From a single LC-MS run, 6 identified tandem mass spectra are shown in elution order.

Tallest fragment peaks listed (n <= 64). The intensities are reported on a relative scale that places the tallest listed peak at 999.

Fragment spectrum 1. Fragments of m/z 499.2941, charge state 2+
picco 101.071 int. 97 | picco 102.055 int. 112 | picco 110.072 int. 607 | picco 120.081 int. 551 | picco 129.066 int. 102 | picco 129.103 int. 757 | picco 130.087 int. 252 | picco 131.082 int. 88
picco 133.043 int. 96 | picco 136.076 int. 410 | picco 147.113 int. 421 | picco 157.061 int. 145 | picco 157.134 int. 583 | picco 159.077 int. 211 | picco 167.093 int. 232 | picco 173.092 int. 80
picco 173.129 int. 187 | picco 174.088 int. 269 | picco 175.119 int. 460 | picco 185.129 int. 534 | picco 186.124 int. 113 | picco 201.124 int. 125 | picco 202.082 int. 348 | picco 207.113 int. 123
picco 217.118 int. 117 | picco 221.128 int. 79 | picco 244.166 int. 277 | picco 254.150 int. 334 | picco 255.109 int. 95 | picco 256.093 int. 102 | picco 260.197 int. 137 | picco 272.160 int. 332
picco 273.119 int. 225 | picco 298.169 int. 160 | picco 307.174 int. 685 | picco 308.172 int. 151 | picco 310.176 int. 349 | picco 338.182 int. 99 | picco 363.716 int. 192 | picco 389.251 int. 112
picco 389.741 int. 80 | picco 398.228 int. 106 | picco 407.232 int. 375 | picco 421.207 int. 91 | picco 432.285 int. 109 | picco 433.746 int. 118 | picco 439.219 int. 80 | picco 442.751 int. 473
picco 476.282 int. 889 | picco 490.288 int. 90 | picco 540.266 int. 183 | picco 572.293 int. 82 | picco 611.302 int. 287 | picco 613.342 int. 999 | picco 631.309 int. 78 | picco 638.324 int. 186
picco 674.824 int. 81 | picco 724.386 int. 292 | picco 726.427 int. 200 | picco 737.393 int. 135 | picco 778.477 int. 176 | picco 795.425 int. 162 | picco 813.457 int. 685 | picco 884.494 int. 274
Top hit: LASLHSTLR [99%]
Elemental formula: C43H76N14O13; Theoretical neutral mass: 996.5716 Da; Precursor mass error: +2.0 ppm; Order taken from the database: T7-L8
Matched peaks: 110.072 = imm. H, 131.082 = int AS-CO, 157.134 = a2, 159.077 = int AS, 173.129 = int SL-CO, 175.119 = y1, 185.129 = b2, 201.124 = int SL, 244.166 = a3, 254.150 = b3-H2O, 272.160 = b3, 298.169 = y5-H2O(2+), 307.174 = y5(2+), 338.182 = int SLH, 363.716 = y6(2+), 389.251 = y3, 398.228 = y7-H2O(2+), 407.232 = y7(2+), 433.746 = y8-H2O(2+), 442.751 = y8(2+), 476.282 = y4, 490.288 = prec-H2O(2+), 613.342 = y5, 726.427 = y6, 813.457 = y7, 884.494 = y8
Probably co-isolated: NSALATEYK [z=2] - 147.113 = y1, 202.082 = b2, 273.119 = b3, 310.176 = y2, 439.219 = y3, 540.266 = y4, 611.302 = y5, 724.386 = y6, 795.425 = y7

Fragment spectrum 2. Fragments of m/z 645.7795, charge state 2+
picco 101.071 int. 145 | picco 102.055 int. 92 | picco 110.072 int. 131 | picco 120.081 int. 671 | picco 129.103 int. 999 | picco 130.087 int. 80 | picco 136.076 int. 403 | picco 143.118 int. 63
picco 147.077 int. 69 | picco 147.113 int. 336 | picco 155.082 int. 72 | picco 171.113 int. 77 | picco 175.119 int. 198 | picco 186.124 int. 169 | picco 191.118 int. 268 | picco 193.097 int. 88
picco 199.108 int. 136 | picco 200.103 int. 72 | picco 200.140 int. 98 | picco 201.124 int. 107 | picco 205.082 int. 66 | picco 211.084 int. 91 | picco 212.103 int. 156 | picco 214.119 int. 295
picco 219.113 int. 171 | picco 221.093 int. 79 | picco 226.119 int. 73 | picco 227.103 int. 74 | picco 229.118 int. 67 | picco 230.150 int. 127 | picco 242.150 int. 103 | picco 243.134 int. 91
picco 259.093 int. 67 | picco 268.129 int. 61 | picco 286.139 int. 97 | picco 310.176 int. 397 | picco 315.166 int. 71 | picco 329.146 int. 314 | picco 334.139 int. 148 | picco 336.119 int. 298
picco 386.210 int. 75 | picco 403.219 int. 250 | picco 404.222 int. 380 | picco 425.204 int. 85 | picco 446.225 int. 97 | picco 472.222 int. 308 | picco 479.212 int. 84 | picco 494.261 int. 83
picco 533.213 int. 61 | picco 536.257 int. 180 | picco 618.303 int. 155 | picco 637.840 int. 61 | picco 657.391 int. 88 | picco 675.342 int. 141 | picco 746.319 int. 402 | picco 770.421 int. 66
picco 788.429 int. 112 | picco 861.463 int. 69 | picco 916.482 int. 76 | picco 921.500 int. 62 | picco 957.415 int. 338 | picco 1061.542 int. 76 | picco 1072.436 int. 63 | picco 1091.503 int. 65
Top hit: FADPNPEDEEK [90%]
Elemental formula: C55H79N13O23; Theoretical neutral mass: 1289.5412 Da; Precursor mass error: +2.5 ppm; Order taken from the database: F1-A2, P4-N5, P6-E10
Matched peaks: 102.055 = imm. E, 120.081 = imm. F, 129.103 = y1-H2O, 130.087 = y1-NH3, 147.113 = y1, 191.118 = a2, 219.113 = b2, 334.139 = b3, 479.212 = y8(2+), 746.319 = y6, 957.415 = y8, 1072.436 = y9

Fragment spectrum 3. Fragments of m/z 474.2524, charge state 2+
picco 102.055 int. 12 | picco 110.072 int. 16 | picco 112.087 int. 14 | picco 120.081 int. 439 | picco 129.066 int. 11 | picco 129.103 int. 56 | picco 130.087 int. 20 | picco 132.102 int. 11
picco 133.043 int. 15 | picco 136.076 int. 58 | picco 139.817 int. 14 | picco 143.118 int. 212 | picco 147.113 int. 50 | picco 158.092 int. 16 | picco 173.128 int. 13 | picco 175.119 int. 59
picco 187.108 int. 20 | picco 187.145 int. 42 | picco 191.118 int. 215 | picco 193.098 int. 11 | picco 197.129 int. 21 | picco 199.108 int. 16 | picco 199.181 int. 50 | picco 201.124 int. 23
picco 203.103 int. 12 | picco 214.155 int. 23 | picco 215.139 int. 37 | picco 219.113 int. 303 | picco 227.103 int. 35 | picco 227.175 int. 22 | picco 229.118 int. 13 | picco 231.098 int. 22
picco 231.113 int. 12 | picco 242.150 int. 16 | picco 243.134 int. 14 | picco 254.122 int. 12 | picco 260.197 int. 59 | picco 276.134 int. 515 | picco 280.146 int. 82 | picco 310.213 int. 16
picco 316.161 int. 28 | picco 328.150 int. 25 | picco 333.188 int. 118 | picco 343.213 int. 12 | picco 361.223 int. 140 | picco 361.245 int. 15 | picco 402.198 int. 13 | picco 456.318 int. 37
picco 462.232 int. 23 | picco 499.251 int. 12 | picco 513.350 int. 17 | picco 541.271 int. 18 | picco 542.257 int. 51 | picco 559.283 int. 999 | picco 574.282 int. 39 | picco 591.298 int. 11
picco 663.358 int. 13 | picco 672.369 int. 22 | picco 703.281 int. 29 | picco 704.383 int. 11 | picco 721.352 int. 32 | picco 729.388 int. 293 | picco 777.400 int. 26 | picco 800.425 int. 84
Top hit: FAGIPETGR [99%]
Elemental formula: C42H66N12O13; Theoretical neutral mass: 946.4872 Da; Precursor mass error: +3.2 ppm; Order taken from the database: T7-G8
Matched peaks: 102.055 = imm. E, 112.087 = imm. R-NH3, 120.081 = imm. F, 129.066 = int AG, 158.092 = y1-NH3, 175.119 = y1, 191.118 = a2, 199.108 = int PE-CO, 203.103 = int ET-CO, 219.113 = b2, 227.103 = int PE, 231.098 = int ET, 242.150 = int AGI, 276.134 = b3, 280.146 = y5(2+), 316.161 = y3-NH3, 328.150 = int PET, 333.188 = y3, 462.232 = y4, 541.271 = y5-H2O, 542.257 = y5-NH3, 559.283 = y5, 672.369 = y6, 729.388 = y7, 800.425 = y8

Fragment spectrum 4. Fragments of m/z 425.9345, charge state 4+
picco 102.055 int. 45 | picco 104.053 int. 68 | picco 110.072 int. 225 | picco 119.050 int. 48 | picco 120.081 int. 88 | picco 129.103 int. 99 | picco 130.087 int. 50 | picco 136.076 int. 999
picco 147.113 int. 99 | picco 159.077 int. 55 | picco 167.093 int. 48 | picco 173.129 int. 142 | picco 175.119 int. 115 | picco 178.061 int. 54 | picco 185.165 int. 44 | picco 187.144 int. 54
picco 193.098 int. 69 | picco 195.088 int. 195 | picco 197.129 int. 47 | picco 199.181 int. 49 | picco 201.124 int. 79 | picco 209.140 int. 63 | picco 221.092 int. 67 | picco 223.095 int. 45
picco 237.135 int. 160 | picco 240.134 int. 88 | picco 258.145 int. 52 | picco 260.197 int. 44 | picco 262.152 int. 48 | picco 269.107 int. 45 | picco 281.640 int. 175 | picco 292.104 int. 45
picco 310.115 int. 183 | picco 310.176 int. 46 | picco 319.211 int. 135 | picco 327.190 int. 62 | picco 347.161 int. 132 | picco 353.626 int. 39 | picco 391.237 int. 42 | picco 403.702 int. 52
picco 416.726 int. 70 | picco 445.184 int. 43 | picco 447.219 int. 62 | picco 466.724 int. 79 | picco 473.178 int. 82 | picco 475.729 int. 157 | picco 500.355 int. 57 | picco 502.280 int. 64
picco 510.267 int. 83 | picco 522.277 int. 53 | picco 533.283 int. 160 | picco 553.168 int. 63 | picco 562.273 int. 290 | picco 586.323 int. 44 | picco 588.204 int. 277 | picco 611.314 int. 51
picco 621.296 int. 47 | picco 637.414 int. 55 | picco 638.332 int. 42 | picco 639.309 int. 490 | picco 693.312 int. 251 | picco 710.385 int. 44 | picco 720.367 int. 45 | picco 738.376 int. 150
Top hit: GHDYDYGSIMHYSR [99%]
Elemental formula: C74H101N21O24S; Theoretical neutral mass: 1699.7049 Da; Precursor mass error: +2.3 ppm; Order taken from the database: G1-H2, H11-Y12
Matched peaks: 104.053 = imm. M, 110.072 = imm. H, 136.076 = imm. Y, 167.093 = a2, 173.129 = int SI-CO, 175.119 = y1, 193.098 = int YG-CO, 195.088 = b2, 201.124 = int SI, 221.092 = int YG, 240.134 = int GSI-H2O, 258.145 = int GSI, 262.152 = y2, 269.107 = int MH, 281.640 = y4(2+), 292.104 = b3-H2O, 310.115 = b3, 347.161 = y5(2+), 403.702 = y6(2+), 445.184 = a4, 447.219 = y7(2+), 466.724 = y8-H2O(2+), 473.178 = b4, 475.729 = y8(2+), 562.273 = y4, 588.204 = b5, 693.312 = y5

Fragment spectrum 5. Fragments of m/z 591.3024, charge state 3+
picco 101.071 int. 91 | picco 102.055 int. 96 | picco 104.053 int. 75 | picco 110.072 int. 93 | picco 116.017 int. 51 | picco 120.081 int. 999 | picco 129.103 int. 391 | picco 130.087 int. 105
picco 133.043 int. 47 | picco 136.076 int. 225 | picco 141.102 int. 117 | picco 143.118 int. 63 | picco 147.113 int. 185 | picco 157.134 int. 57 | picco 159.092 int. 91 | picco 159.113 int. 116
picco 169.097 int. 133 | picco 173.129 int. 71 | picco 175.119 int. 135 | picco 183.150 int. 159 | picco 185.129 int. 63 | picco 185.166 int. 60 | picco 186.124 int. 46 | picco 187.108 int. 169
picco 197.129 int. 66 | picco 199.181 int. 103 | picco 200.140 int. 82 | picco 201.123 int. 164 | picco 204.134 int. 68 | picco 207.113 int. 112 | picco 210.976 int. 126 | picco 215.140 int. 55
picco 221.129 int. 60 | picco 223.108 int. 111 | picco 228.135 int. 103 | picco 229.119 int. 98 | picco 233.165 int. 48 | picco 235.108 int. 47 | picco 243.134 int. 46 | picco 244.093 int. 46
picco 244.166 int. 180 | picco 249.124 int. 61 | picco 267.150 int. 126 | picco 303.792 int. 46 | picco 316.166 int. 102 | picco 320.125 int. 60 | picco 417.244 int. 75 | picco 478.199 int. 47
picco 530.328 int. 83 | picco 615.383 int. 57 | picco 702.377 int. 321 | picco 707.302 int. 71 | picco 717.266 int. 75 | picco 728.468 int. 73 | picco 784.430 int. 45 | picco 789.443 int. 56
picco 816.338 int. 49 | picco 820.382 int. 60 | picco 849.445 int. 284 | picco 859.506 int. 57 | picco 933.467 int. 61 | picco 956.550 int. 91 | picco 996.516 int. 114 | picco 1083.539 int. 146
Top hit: IPC[+57.0215]GEC[+57.0215]VPMLIQAGVK [90%]
Elemental formula: C76H130N20O22S3; Theoretical neutral mass: 1770.8831 Da; Precursor mass error: +1.3 ppm; Order taken from the database: I1-C6, I11-V15
Matched peaks: 101.071 = imm. Q, 102.055 = imm. E, 104.053 = imm. M, 129.103 = y1-H2O, 130.087 = y1-NH3, 133.043 = imm. C(cam), 147.113 = y1, 183.150 = a2, 615.383 = y6, 717.266 = b6, 728.468 = y7, 816.338 = b7, 859.506 = y8, 956.550 = y9
Probably co-isolated: VSFFGDLNVGK [z=2] - 187.108 = b2, 204.134 = y2, 417.244 = y4, 530.328 = y5, 702.377 = y7, 849.445 = y8, 996.516 = y9, 1083.539 = y10

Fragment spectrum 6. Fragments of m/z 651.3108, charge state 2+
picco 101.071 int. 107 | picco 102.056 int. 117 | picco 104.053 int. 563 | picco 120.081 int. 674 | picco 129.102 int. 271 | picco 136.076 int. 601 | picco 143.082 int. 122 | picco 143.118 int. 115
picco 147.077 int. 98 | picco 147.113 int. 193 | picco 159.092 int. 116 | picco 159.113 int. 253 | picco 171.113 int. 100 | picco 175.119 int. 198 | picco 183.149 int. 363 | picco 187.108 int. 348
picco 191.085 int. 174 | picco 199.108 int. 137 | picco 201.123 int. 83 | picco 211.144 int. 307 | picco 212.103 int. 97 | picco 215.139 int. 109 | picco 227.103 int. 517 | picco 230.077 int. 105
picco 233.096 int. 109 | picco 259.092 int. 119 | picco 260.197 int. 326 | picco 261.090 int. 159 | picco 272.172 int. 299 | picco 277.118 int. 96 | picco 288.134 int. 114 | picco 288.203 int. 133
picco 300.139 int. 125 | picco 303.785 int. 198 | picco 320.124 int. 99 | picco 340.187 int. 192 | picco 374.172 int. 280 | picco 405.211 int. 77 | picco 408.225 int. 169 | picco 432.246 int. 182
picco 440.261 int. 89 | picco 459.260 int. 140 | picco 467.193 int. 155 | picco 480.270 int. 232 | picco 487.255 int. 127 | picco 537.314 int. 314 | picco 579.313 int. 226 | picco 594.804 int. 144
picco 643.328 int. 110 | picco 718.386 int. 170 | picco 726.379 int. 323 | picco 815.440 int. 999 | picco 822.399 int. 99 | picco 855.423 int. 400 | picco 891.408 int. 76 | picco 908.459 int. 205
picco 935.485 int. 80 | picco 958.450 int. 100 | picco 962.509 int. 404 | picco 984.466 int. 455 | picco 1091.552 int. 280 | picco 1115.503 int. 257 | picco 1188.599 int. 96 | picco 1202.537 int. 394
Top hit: VSMEEFFGDLK [99%]
Elemental formula: C59H88N12O19S; Theoretical neutral mass: 1300.6009 Da; Precursor mass error: +4.7 ppm; Order taken from the database: G8-D9
Matched peaks: 102.056 = imm. E, 104.053 = imm. M, 120.081 = imm. F, 129.102 = y1-H2O, 147.113 = y1, 159.113 = a2, 187.108 = b2, 260.197 = y2, 300.139 = b3-H2O, 320.124 = int FGD, 432.246 = y4, 467.193 = int FFGD, 579.313 = y5, 726.379 = y6, 855.423 = y7, 984.466 = y8, 1115.503 = y9, 1202.537 = y10

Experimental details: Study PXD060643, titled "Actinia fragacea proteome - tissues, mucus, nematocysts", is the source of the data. The biological source of the sample is Actinia fragacea. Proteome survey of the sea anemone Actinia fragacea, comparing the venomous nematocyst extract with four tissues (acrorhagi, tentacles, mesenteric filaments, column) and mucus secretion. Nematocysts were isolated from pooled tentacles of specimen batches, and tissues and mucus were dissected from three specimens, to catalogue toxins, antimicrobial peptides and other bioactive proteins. SDT lysis with sonication (tissues homogenised), FASP with trypsin digestion, C18 desalting; nano-LC-MS/MS on PepMap C18 column, Q Exactive HF, positive mode, data-dependent top-15 acquisition. Sample details: extract: SDT buffer protein extract, trypsin digest. Proteolytic enzyme: trypsin. Recorded with HCD fragmentation (instrument: Q Exactive HF).